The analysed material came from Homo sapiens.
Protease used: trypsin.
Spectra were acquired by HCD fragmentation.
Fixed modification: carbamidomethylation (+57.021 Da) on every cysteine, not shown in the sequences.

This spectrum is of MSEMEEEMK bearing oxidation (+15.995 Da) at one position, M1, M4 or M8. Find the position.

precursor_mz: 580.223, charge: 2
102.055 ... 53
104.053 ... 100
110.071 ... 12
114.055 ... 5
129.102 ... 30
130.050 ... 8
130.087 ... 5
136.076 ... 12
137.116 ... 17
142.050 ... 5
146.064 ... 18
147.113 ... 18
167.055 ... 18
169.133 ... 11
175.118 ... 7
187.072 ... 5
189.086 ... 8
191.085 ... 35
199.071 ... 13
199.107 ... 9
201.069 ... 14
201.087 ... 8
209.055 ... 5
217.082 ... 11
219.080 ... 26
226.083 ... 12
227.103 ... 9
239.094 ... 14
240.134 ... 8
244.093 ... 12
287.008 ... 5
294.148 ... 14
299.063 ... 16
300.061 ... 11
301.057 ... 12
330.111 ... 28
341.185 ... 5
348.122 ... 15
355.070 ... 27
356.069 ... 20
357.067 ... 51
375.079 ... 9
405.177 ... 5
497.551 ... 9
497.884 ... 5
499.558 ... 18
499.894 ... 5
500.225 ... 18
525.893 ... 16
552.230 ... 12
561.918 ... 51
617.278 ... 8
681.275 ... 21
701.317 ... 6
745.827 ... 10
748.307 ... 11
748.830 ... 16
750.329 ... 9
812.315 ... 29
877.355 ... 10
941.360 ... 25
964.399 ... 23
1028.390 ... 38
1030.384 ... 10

A fit to y2 at 294.148, y4 at 552.230 and y5 at 681.275 is obtained with M8 and not with M4. Agreement with b2 at 219.080, y6 at 812.315 and y8 at 1028.390 is found for M8 but not for M1. The residue carrying it is M8: MSEMEEEM(ox)K.

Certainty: confident, 99%
Peaks accounted for:
102.055	imm E
104.053	imm M
129.102	y1-H2O
130.087	y1-NH3
147.113	y1
191.085	a2
201.069	b2-H2O
219.080	b2
294.148	y2
330.111	b3-H2O
348.122	b3
405.177	y3-H2O
552.230	y4
617.278	y5-CH4SO
681.275	y5
812.315	y6
877.355	y7-CH4SO
941.360	y7
1028.390	y8